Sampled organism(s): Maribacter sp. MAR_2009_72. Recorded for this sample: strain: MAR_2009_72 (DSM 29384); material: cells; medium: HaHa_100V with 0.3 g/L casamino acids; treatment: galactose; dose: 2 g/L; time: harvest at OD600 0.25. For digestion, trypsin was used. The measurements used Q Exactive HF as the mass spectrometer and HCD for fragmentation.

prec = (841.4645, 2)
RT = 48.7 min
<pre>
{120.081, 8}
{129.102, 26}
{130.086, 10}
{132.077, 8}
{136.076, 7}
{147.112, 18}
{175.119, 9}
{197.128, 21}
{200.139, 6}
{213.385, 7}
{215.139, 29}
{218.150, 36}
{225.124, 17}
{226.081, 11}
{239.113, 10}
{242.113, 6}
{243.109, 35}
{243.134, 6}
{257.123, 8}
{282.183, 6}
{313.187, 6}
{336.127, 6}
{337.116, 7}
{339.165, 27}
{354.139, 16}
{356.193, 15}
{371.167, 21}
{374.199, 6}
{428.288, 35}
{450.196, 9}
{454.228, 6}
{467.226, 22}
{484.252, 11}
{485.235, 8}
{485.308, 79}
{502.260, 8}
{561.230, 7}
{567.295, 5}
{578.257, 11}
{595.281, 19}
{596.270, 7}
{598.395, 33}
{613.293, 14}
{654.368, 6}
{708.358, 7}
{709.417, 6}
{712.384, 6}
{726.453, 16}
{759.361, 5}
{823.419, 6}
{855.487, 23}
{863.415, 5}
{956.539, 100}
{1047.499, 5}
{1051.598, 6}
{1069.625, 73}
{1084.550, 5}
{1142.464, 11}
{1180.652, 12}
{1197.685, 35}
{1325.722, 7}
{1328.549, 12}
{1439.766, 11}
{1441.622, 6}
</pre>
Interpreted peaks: 147.112 = y1, 218.150 = y2, 428.288 = y4, 485.308 = y5, 598.395 = y6, 726.453 = y7, 855.487 = y8, 956.539 = y9, 1069.625 = y10, 1197.685 = y11, 243.134 = b2, 485.235 = b4, 613.293 = b5, 129.102 = y1-H2O, 130.086 = y1-NH3, 200.139 = y2-H2O, 709.417 = y7-NH3, 1180.652 = y11-NH3, 654.368 = y12-H2O++, 225.124 = b2-H2O, 339.165 = b3-H2O, 467.226 = b4-H2O, 595.281 = b5-H2O, 596.270 = b5-NH3, 215.139 = a2, 243.109 = int NQ, 257.123 = int QQ, 282.183 = int PIA, 356.193 = int INQ, 371.167 = int NQQ, 484.252 = int INQQ
Leading candidate: EINQQITEQIGPIAK
P(correct): 90%
PTMs: none | Precursor mass error: +5.8 ppm | Intensity explained: 74% | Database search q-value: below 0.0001 | From protein: Acetate--CoA ligase (acs, A0A223V1E0) | Protein positions: 567-581 | Precursor neutral mass: 1680.914 Da | Residues the ladder does not order: E1-I2, N3-Q4, P12-I13